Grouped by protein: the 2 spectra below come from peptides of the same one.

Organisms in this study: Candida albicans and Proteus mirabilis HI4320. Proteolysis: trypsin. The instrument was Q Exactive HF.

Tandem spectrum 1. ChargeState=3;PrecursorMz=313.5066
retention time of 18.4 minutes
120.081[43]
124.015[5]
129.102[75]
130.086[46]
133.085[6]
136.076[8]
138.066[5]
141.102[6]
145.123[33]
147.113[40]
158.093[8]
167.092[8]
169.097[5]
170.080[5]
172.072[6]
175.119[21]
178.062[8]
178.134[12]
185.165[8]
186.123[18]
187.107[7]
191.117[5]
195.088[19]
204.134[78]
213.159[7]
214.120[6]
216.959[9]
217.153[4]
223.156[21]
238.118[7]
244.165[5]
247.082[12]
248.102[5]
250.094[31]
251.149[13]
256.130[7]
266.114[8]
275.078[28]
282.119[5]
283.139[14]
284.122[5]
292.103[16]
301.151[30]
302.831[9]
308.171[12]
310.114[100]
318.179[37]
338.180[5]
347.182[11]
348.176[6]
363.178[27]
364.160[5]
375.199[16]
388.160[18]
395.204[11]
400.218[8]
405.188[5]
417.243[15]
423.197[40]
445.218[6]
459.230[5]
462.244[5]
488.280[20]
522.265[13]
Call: DGHLVVNGK
Assignment confidence: 0.99
Other candidates: -
Annotation: 129.102 [y1-H2O], 130.086 [y1-NH3], 147.113 [y1], 167.092 [internal-GH-CO], 172.072 [internal-NG], 185.165 [internal-LV-CO], 186.123 [y2-H2O], 187.107 [y2-NH3], 195.088 [internal-GH], 204.134 [y2], 213.159 [internal-LV], 214.120 [internal-VN], 223.156 [internal-HL-CO], 251.149 [internal-HL], 282.119 [a3], 292.103 [b3-H2O], 301.151 [y3-NH3], 308.171 [internal-GHL], 310.114 [b3], 318.179 [y3], 395.204 [a4], 400.218 [y4-NH3], 405.188 [b4-H2O], 417.243 [y4], 423.197 [b4], 522.265 [b5]

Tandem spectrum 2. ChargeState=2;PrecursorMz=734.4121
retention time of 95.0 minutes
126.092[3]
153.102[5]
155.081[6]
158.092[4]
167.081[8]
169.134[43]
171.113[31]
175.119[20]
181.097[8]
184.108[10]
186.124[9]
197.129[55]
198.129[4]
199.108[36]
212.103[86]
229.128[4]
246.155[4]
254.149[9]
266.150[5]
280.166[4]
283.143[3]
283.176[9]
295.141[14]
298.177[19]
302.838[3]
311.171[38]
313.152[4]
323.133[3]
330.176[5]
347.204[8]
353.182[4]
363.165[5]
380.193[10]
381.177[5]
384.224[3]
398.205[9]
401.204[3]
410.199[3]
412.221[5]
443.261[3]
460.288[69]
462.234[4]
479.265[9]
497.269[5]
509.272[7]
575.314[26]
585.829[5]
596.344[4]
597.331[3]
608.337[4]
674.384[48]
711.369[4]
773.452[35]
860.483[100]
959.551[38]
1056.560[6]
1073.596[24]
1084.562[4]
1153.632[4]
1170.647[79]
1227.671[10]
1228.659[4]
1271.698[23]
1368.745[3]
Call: VPTPNVSVVDLTAR
Assignment confidence: 0.99
Other candidates: -
Annotation: 158.092 [y1-NH3], 169.134 [a2], 171.113 [internal-PT-CO], 175.119 [y1], 181.097 [internal-PT-H2O], 184.108 [internal-PN-CO], 197.129 [b2], 199.108 [internal-PT], 212.103 [internal-PN], 229.128 [y2-NH3], 246.155 [y2], 280.166 [b3-H2O], 295.141 [internal-TPN-H2O], 298.177 [b3], 311.171 [internal-PNV], 313.152 [internal-TPN], 330.176 [y3-NH3], 347.204 [y3], 398.205 [internal-PNVS], 401.204 [internal-SVVD], 412.221 [internal-TPNV], 443.261 [y4-NH3], 460.288 [y4], 497.269 [internal-PNVSV], 509.272 [b5], 575.314 [y5], 585.829 [y11^2], 596.344 [internal-PNVSVV], 608.337 [b6], 674.384 [y6], 773.452 [y7], 860.483 [y8], 959.551 [y9], 1056.560 [y10-NH3], 1073.596 [y10], 1170.647 [y11], 1271.698 [y12], 1368.745 [y13]

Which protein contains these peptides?
Glyceraldehyde-3-phosphate dehydrogenase (gapA, B4EXT7, Proteus mirabilis).

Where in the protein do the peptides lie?
DGHLVVNGK (62-70), VPTPNVSVVDLTAR (233-246).

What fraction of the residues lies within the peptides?
7%, that is 23 of 331 residues.